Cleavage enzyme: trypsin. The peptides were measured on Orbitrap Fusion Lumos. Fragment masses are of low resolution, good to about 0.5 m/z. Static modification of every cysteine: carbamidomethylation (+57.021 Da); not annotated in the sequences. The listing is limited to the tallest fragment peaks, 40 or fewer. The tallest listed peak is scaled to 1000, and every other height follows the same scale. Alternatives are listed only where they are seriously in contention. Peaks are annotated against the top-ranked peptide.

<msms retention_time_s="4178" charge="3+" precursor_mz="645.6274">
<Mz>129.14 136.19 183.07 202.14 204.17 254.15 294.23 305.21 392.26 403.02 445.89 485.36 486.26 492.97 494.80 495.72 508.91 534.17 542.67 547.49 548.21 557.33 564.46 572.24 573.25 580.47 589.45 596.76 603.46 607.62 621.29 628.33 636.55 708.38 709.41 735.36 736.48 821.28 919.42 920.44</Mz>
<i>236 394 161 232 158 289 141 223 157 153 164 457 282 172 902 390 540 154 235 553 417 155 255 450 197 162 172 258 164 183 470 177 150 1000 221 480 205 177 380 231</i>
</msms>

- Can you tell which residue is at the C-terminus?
  Lysine, symbol K.

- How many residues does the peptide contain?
  18 residues.

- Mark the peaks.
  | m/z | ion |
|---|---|
| 136.19 | imm. Y |
| 204.17 | y2 |
| 305.21 | y3 |
| 392.26 | y4 |
| 485.36 | b4 |
| 508.91 | b9-H3PO4²⁺ |
| 564.46 | y6 |
| 572.24 | b5 |
| 573.25 | b5 isotope |
| 621.29 | y7 |
| 708.38 | y8 |
| 709.41 | y8 isotope |
| 735.36 | b6 |
| 736.48 | b6 isotope |
| 821.28 | y9 |
| 919.42 | b8-H3PO4 |
| 920.44 | b8-H3PO4 isotope |

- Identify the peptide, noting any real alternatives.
  RVNDSYDS(+79.97)PLSGTASTGK [98%]

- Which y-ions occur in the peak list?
  y2, y3, y4, y6, y7, y8 and y9.